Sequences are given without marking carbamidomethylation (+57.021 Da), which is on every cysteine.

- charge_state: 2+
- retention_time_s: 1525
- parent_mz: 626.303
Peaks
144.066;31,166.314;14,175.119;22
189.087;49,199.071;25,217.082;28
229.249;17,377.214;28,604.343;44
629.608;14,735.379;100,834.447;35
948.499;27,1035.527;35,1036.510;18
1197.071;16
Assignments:
175.119 y1+
189.087 a2+
199.071 b2-H2O+
217.082 b2+
377.214 y3+
604.343 y5+
735.379 y6+
834.447 y7+
948.499 y8+
1035.527 y9+
Likeliest peptide: DTSNVMNITTR
Assignment confidence: 99%
Calculated monoisotopic mass: 1250.5925 Da; Cleavages seen: 7 of 10; Residues whose order the peaks leave open: D1-T2, N7-I8

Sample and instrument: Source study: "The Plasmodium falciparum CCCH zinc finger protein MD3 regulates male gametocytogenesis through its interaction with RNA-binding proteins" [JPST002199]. Experimental condition: organism: Plasmodium falciparum. Enzymatic digestion was performed using trypsin. Spectra were acquired by HCD fragmentation.